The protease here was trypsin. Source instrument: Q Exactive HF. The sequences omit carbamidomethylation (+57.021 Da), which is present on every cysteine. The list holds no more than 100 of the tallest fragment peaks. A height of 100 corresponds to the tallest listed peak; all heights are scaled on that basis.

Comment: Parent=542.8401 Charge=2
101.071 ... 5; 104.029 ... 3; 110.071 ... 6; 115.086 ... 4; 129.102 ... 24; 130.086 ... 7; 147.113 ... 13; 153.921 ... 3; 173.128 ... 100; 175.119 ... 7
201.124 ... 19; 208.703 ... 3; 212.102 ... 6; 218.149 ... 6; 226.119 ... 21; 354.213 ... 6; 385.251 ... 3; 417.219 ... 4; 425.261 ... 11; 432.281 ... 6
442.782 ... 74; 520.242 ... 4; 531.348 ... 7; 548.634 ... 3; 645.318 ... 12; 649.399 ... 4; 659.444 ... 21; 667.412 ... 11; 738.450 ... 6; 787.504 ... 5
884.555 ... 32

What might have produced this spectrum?
TVPQKVTIAK, secure

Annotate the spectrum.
{"101.071": "imm. Q", "129.102": "y_1-H2O", "130.086": "y_1-NH3", "147.113": "y_1", "173.128": "a_2", "201.124": "b_2", "218.149": "y_2", "226.119": "int. PQ", "354.213": "int. PQK", "385.251": "y_7-H2O²⁺", "425.261": "b_8-H2O²⁺", "432.281": "y_4", "442.782": "y_8²⁺", "531.348": "y_5", "659.444": "y_6", "667.412": "int. PQKVTI", "787.504": "y_7", "884.555": "y_8"}

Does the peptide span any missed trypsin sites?
Number missed: 1, directly after K5.

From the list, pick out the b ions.
b2.

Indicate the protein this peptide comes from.
Density-regulated protein (DENR, O43583), residues 110 to 119.